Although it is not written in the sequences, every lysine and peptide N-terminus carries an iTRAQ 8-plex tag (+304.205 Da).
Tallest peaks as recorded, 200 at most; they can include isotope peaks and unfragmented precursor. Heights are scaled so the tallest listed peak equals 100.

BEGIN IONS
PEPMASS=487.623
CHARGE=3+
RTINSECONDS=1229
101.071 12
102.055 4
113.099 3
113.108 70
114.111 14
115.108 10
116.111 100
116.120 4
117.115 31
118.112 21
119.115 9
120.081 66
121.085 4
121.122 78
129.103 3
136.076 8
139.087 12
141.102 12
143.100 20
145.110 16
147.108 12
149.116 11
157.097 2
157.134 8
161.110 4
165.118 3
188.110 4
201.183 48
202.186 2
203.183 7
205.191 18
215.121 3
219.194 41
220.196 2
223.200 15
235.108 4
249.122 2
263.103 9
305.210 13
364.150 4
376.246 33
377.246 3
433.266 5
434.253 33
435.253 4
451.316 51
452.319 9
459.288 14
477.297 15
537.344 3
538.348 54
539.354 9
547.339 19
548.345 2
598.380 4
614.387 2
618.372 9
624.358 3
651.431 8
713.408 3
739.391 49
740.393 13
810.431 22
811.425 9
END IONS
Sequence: ATFDAISK
Probability: 99%
PTMs: only the fixed ones | Formula: C52[13C]14H109N15[15N]2O19 | Backbone bonds with an ion: 7 of 7 | From protein: Small ribosomal subunit protein uS5 (A0A3Q1GQI4) | Taxon: Acanthochromis polyacanthus | Stretches of unproven order: none
Annotation: y1 = 451.32; y2 = 538.35; y3 = 651.43; b1 = 376.25; b2 = 477.30; b3 = 624.36; b4 = 739.39; b5 = 810.43; b2-H2O = 459.29; int. TFD = 364.15; whole tag = 305.21; reporter = 113.11; reporter = 114.11; reporter = 115.11; reporter = 116.11; reporter = 116.12; reporter = 117.12; reporter = 118.11; reporter = 119.12; reporter = 121.12; b1 isotope = 377.25; y1 isotope = 452.32; y2 isotope = 539.35; b4 isotope = 740.39

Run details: The sample material stems from Acanthochromis polyacanthus. Conditions of this sample: material: whole brain; time: juvenile, 5 weeks old; extract: protein, tryptic peptides, SCX fractionated; mixed channels: control and elevated CO2 (short-term, long-term, inter-generational) for sensitive and tolerant parental phenotypes. The proteins underwent trypsin digestion. Note that the instrument was Q Exactive HF.